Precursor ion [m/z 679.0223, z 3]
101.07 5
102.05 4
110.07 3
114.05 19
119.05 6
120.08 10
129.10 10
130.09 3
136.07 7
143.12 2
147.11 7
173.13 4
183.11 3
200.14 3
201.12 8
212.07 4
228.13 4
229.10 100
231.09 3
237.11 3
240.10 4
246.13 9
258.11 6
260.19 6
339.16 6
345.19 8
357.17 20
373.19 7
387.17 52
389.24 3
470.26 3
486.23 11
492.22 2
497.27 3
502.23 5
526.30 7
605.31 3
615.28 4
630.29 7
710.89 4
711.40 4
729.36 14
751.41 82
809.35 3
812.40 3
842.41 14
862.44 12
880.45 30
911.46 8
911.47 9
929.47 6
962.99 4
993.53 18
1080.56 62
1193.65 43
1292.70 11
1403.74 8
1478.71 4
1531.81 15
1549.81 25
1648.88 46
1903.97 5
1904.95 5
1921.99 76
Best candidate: NSKGGGNQVSLLNIM(ox)MDLK
Reliability: unlikely
Alternative assignments: NSKGGGNQVSLLNIMM(ox)DLK, unlikely
Fragment annotation (first sequence):
101.07 5 imm Q
102.05 4 ?
110.07 3 ?
114.05 19 ?
119.05 6 ?
120.08 10 ?
129.10 10 y_1-H2O
130.09 3 y_1-NH3
136.07 7 ?
143.12 2 ?
147.11 7 y_1
173.13 4 ?
183.11 3 ?
200.14 3 ?
201.12 8 ?
212.07 4 ?
228.13 4 ?
229.10 100 ?
231.09 3 ?
237.11 3 ?
240.10 4 ?
246.13 9 ?
258.11 6 ?
260.19 6 y_2
339.16 6 ?
345.19 8 ?
357.17 20 ?
373.19 7 ?
387.17 52 ?
389.24 3 ?
470.26 3 ?
486.23 11 ?
492.22 2 ?
497.27 3 y_8²⁺
502.23 5 ?
526.30 7 ?
605.31 3 ?
615.28 4 b_7
630.29 7 ?
710.89 4 y_12²⁺
711.40 4 ?
729.36 14 ?
751.41 82 ?
809.35 3 ?
812.40 3 ?
842.41 14 b_9
862.44 12 y_7-H2O
880.45 30 y_7
911.46 8 ?
911.47 9 ?
929.47 6 b_10
962.99 4 ?
993.53 18 y_8
1080.56 62 ?
1193.65 43 y_10
1292.70 11 y_11
1403.74 8 y_12-NH3
1478.71 4 ?
1531.81 15 ?
1549.81 25 ?
1648.88 46 y_15
1903.97 5 y_18-NH3
1904.95 5 ?
1921.99 76 ?

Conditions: The sample comes from Homo sapiens. DSP-crosslinked HCT116 lysates; antibody pull-down on protein G magnetic beads, on-column trypsin digestion, C18 StageTips; 50 cm PepMap column, 140 min gradient, Q Exactive Plus, data-dependent top-10 HCD; MaxQuant/Andromeda peak lists. Experimental condition: strain: HCT116; material: cells; treatment: DSP crosslinking; extract: immunoprecipitation, on-bead tryptic digest. Proteolytic enzyme: trypsin. Source instrument: Q Exactive Plus. The software merged each recognised isotope cluster into one peak at charge 1.